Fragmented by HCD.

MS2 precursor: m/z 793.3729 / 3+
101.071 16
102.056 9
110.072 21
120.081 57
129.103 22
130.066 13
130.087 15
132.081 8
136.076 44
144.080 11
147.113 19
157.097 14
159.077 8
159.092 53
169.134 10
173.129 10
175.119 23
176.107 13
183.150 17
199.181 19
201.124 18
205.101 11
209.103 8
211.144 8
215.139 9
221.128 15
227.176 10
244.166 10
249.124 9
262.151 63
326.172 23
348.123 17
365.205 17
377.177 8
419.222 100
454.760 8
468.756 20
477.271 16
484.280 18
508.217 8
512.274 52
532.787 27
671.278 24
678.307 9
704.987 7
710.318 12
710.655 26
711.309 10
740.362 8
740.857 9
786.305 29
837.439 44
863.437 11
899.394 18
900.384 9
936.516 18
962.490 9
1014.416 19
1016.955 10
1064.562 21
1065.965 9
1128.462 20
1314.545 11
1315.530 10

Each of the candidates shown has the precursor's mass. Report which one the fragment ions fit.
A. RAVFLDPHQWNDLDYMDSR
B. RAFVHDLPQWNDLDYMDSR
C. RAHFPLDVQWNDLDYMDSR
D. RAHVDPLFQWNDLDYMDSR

Choice C (RAHFPLDVQWNDLDYMDSR).

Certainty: firm, 99%
Fragment annotation:
mz,ion
101.071,imm Q
110.072,imm H
120.081,imm F
136.076,imm Y
159.092,imm W
175.119,y1
183.150,internal PL-CO
209.103,internal AH
211.144,internal PL
262.151,y2
326.172,internal PLD
365.205,b3
377.177,y3
419.222,b7++
468.756,b8++
484.280,a4
508.217,y4
512.274,b4
532.787,b9++
671.278,y5
740.362,b12++
740.857,b12++ isotope
786.305,y6
837.439,b7
899.394,y7
936.516,b8
1014.416,y8
1064.562,b9
1128.462,y9
1314.545,y10